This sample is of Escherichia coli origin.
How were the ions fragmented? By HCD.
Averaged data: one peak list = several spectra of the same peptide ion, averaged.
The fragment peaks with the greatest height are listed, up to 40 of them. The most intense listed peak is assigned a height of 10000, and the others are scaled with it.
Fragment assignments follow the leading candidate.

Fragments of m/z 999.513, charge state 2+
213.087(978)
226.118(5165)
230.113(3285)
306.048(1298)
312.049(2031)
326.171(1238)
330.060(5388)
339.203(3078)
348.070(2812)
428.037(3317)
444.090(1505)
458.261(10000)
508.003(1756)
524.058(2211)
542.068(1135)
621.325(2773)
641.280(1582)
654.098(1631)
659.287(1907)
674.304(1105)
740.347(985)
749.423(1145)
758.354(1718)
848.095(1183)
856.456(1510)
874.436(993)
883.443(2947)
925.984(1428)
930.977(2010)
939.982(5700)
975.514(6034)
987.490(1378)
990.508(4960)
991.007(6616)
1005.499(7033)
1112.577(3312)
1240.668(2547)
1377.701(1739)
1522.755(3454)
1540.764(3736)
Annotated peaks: {"458.261": "y4", "621.325": "y5", "749.423": "y6", "975.514": "y8", "1112.577": "y9", "1240.668": "y10", "659.287": "b6", "758.354": "b7", "1377.701": "b12", "1540.764": "b13", "883.443": "b15^2", "939.982": "b16^2", "925.984": "y16-H2O^2", "213.087": "b2-H2O", "326.171": "b3-H2O", "641.280": "b6-H2O", "740.347": "b7-H2O", "1005.499": "b9-H2O", "1522.755": "b13-H2O", "874.436": "b15-H2O^2", "930.977": "b16-H2O^2", "990.508": "prec-H2O^2", "991.007": "prec-NH3^2", "226.118": "internal PQ", "339.203": "internal PQL"}
Match: ETLEDAVKHPEKYPQLT
Chance of being right: 99%
From protein: Autonomous glycyl radical cofactor (grcA, P68066) | Protein positions: 81-97 | Species: Escherichia coli | Order not shown by the fragments: E1-A6, P10-E11, P14-Q15